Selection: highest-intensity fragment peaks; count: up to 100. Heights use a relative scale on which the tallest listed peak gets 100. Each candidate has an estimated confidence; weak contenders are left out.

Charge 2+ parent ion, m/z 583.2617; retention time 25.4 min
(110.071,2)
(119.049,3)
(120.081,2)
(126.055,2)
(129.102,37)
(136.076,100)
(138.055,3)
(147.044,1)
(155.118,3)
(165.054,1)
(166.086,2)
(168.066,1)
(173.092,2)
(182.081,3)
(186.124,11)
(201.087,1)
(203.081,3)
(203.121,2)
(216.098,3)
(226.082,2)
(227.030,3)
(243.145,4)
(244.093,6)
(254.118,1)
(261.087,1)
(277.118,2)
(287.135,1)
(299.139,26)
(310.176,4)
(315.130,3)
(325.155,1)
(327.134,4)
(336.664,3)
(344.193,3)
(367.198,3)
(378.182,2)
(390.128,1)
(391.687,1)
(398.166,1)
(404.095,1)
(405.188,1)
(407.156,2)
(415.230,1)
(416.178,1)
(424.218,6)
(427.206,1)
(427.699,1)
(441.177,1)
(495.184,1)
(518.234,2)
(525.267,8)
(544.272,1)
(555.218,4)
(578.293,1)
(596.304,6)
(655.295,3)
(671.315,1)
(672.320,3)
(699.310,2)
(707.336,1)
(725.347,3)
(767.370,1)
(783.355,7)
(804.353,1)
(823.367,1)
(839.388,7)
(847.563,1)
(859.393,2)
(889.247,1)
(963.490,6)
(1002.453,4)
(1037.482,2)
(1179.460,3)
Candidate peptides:
#1 YYNEATGGKY	almost certain, 99%
Theoretical neutral mass: 1164.5088 Da; Precursor error: +0.1 ppm; Neutral mass: 1164.509 Da; Order not shown by the fragments: none
Fragment ions:
182.081 y1
310.176 y2
367.198 y3
424.218 y4
525.267 y5
596.304 y6
725.347 y7
839.388 y8
1002.453 y9
327.134 b2
441.177 b3
578.293 y6-H2O
707.336 y7-H2O
299.139 a2
173.092 int. AT
186.124 int. GK
201.087 int. EA
216.098 int. TGG
226.082 int. NE-H2O
243.145 int. GGK
244.093 int. NE
287.135 int. ATGG
315.130 int. NEA
344.193 int. TGGK
407.156 int. YNE
416.178 int. NEAT
136.076 imm. Y

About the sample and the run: The sample was prepared from Homo sapiens. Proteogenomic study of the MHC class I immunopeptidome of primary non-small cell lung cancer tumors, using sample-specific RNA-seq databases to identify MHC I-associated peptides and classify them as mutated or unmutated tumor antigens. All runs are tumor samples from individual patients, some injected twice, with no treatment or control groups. Sample conditions: material: lung tumor tissue; clinical group: non-small cell lung carcinoma; extract: MHC class I immunoprecipitation (W6/32), eluted peptides. The peptides were not produced by a protease digestion step. The instrument was orbitrap.